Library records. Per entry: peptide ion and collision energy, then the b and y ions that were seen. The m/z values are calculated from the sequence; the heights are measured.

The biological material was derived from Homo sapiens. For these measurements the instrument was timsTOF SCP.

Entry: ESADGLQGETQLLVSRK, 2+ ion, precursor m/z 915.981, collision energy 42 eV
390.2459 : 100 (y3)
489.3144 : 96 (y4)
602.3984 : 96 (y5)
1130.6528 : 90 (y10)
701.3101 : 80 (b7)
573.2515 : 61 (b6)
460.1674 : 59 (b5)
715.4825 : 28 (y6)

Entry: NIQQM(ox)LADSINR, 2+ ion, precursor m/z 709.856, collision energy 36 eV
815.4080 : 100 (b7)
289.1619 : 98 (y2)
489.2780 : 97 (y4)
484.2514 : 88 (b4)
356.1928 : 79 (b3)
675.3420 : 69 (y6)
935.4615 : 64 (y8)
604.3049 : 60 (y5)
402.2459 : 54 (y3)
930.4349 : 54 (b8)
631.2868 : 46 (b5)
788.4261 : 38 (y7)
1063.5200 : 38 (y9)
1191.5786 : 36 (y10)

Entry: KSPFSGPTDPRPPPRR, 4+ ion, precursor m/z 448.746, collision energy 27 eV
740.3944 : 100 (y13^2)
666.8602 : 95 (y12^2)
311.6928 : 87 (y5^2)
438.2697 : 80 (y7^2)
594.8334 : 80 (y10^2)
525.3256 : 58 (y4)
622.3784 : 55 (y5)
634.3251 : 52 (b12^2)
428.2728 : 41 (y3)
604.3090 : 8 (b6)

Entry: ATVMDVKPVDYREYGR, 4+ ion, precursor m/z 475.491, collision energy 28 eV
422.2090 : 100 (y6^2)
748.8782 : 84 (y12^2)
577.7831 : 81 (y9^2)
524.2463 : 79 (y4)
395.2037 : 60 (y3)
641.8306 : 35 (y10^2)

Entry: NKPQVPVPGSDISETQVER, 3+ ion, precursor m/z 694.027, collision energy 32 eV
848.4108 : 100 (y7)
763.4461 : 70 (b7)
567.3250 : 69 (b5)
659.3177 : 60 (y12^2)
403.2299 : 45 (y3)
560.2933 : 45 (b11^2)
430.7531 : 43 (b8^2)
757.3783 : 36 (y14^2)
761.3788 : 33 (y6)
919.4681 : 31 (y17^2)
332.6925 : 29 (b6^2)
481.2511 : 28 (y8^2)
632.3362 : 27 (y5)
582.2806 : 26 (y10^2)
304.1616 : 26 (y2)
502.7798 : 26 (b10^2)
616.8353 : 24 (b12^2)
382.2267 : 23 (b7^2)
531.2885 : 23 (y4)
1076.5219 : 23 (y9)
839.4258 : 22 (b16^2)
664.3777 : 21 (b6)
1220.5753 : 19 (y11)
961.4949 : 19 (y8)
1513.7493 : 18 (y14)
243.1452 : 17 (b2)
468.2565 : 17 (b4)
724.8726 : 17 (b14^2)
1119.5793 : 16 (b11)
860.4988 : 12 (b8)
1163.5538 : 12 (y10)
1317.6281 : 12 (y12)

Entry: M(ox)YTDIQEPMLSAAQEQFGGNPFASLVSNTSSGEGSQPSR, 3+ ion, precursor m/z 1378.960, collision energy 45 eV
412.1537 : 100 (b3)
1293.5665 : 91 (y13)
574.2944 : 72 (y5)
1142.0354 : 64 (y23^2)
487.2623 : 63 (y4)
1092.4916 : 62 (y11)
359.2037 : 62 (y3)
897.3658 : 53 (b7)
768.3232 : 48 (b6)
817.3799 : 42 (y8)
631.3158 : 41 (y6)
1206.5345 : 35 (y12)
1068.5012 : 34 (y22^2)

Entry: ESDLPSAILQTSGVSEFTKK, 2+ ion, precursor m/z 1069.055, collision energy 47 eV
700.3148 : 100 (b7)
332.1088 : 99 (b3)
1054.5415 : 83 (b10)
542.2457 : 74 (b5)
838.4669 : 72 (y7)
739.3985 : 67 (y6)
813.3989 : 52 (b8)

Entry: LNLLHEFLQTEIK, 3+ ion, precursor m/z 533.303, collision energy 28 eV
260.1969 : 100 (y2)
360.7056 : 88 (b6^2)
572.8035 : 85 (y9^2)
629.3455 : 84 (y10^2)
618.3457 : 75 (y5)
685.8876 : 75 (y11^2)
1144.5997 : 72 (y9)
389.2395 : 71 (y3)
742.9090 : 65 (y12^2)
726.3983 : 65 (b12^2)
1007.5408 : 61 (y8)
228.1343 : 54 (b2)
490.2871 : 50 (y4)
878.4982 : 50 (y7)
731.4298 : 38 (y6)
980.5564 : 37 (b8)

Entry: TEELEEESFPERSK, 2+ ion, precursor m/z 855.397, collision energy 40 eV
473.2242 : 100 (b4)
602.2668 : 100 (b5)
616.3413 : 82 (y5)
360.1401 : 70 (b3)
850.4418 : 65 (y7)
860.3520 : 64 (b7)
519.2885 : 63 (y4)
390.2459 : 62 (y3)
979.4843 : 57 (y8)
763.4097 : 54 (y6)
731.3094 : 46 (b6)
1237.5696 : 39 (y10)
1108.5270 : 32 (y9)

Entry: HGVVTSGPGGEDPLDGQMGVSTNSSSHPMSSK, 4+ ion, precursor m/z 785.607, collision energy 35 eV
625.2775 : 100 (y12^2)
549.2701 : 79 (y5)
703.3224 : 79 (y14^2)
638.3256 : 67 (b7)
452.2173 : 54 (y4)
494.2722 : 54 (b5)
773.3610 : 48 (y7)

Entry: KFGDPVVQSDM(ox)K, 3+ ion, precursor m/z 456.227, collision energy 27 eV
448.2191 : 100 (b4)
624.2657 : 78 (y5)
496.2072 : 61 (y4)
545.2719 : 59 (b5)
294.1482 : 48 (y2)
409.1751 : 46 (y3)
644.3402 : 46 (b6)
333.1921 : 43 (b3)
822.4026 : 42 (y7)
723.3342 : 39 (y6)
743.4086 : 34 (b7)
276.1707 : 28 (b2)
362.1707 : 24 (y6^2)
546.2555 : 16 (y10^2)

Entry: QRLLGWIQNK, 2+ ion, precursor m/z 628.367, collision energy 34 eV
261.1557 : 100 (y2)
398.2510 : 77 (b3)
389.2143 : 67 (y3)
867.5200 : 67 (b7)
511.3351 : 61 (b4)
971.5673 : 58 (y8)
568.3566 : 44 (b5)
754.4359 : 44 (b6)
995.5785 : 42 (b8)
745.3992 : 24 (y6)
858.4832 : 24 (y7)

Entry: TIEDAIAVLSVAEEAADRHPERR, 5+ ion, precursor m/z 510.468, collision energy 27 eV
718.8531 : 100 (y12^2)
459.2086 : 62 (b4)
425.7414 : 61 (y6^2)
618.8132 : 61 (y10^2)
714.3668 : 60 (b7)
768.3873 : 60 (y13^2)
530.2457 : 54 (b5)
811.9033 : 48 (y14^2)
683.3345 : 43 (y11^2)
518.7734 : 37 (y8^2)
554.2919 : 37 (y9^2)
643.3297 : 30 (b6)
694.3743 : 29 (y5)
868.4454 : 22 (y15^2)